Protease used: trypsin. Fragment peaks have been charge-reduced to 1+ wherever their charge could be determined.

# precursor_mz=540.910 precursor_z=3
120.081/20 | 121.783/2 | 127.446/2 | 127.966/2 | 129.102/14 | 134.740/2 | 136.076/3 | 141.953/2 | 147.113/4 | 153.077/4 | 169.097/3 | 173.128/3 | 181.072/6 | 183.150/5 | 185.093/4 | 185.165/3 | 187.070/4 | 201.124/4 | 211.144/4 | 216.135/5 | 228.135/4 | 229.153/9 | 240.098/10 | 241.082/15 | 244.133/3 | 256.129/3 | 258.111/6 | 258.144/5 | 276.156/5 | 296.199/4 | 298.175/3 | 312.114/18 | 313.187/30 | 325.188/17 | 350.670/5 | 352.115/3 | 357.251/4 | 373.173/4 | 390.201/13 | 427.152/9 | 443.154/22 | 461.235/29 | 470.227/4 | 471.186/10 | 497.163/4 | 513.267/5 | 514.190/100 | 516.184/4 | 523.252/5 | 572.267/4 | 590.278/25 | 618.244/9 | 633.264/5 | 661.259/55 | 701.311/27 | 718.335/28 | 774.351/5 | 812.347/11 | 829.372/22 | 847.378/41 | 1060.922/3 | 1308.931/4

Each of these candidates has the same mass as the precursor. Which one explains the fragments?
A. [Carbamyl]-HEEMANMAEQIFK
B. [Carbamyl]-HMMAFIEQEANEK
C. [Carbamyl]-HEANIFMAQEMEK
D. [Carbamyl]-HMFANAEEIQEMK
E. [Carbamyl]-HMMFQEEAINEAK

[Carbamyl]-HMMAFIEQEANEK, choice B.

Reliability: good, 90%
Assignments:
m/z 514.190: b4
m/z 661.259: b5
m/z 847.378: y7
m/z 461.235: y4
m/z 718.335: y6
m/z 701.311: y6-NH3
m/z 590.278: y5
m/z 443.154: b3
m/z 829.372: y7-H2O
m/z 120.081: immonium F
m/z 312.114: b2
m/z 129.102: y1-H2O
m/z 390.201: y3
m/z 240.098: internal-EQ-H2O
m/z 181.072: b1
m/z 258.111: internal-EQ
m/z 633.264: a5
m/z 276.156: y2
m/z 774.351: b6
m/z 258.144: y2-H2O
m/z 350.670: y6-H2O++
m/z 572.267: y5-H2O
m/z 373.173: y3-NH3
m/z 147.113: y1
m/z 153.077: a1